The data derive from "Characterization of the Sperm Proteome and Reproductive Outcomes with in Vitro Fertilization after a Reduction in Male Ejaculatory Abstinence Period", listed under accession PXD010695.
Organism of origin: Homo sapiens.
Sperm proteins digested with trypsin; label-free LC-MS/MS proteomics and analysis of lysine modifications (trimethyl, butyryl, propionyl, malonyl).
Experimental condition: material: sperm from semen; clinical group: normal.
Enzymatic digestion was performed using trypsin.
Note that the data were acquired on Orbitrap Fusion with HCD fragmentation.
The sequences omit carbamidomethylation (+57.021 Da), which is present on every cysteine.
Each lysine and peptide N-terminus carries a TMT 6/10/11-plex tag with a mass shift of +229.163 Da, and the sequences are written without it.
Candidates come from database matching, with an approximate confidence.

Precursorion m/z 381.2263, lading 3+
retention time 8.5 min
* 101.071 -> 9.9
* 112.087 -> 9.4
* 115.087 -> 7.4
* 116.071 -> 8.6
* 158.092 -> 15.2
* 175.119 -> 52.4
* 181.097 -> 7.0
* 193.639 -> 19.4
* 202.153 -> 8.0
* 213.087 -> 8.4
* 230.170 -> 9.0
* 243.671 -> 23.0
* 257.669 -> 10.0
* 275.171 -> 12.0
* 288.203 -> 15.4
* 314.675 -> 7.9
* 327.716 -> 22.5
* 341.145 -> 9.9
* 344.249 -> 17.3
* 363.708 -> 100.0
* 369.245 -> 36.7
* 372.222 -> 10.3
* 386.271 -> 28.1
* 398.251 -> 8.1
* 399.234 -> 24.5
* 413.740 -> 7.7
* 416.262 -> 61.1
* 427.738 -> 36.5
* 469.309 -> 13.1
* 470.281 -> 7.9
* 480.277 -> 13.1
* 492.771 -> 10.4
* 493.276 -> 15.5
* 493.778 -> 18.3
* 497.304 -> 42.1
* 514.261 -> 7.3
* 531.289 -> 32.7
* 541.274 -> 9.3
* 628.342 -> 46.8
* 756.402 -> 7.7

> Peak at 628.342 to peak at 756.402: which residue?
A difference of 128.060 is observed; it matches glutamine (Q), residue mass 128.059.

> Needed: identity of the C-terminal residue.
That is arginine (R).

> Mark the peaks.
175.119 → y1 +R
288.203 → y2 +I
416.262 → y3 +Q
531.289 → y4 +D
628.342 → y5 +P
314.675 → y5++
756.402 → y6 +Q
386.271 → b1 +R
193.639 → b1++
257.669 → b2++ +Q
363.708 → b4++ +PD
427.738 → b5++ +Q
158.092 → y1-NH3
398.251 → y3-H2O
399.234 → y3-NH3
514.261 → y4-NH3
497.304 → b2-NH3
213.087 → int(PD)
341.145 → int(QPD)
101.071 → immonium Q
112.087 → immonium R-NH3
230.170 → intact tag

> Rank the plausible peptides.
RQPDQIR
Posterior probability: 0.99

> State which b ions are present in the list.
b1, b2, b4 and b5.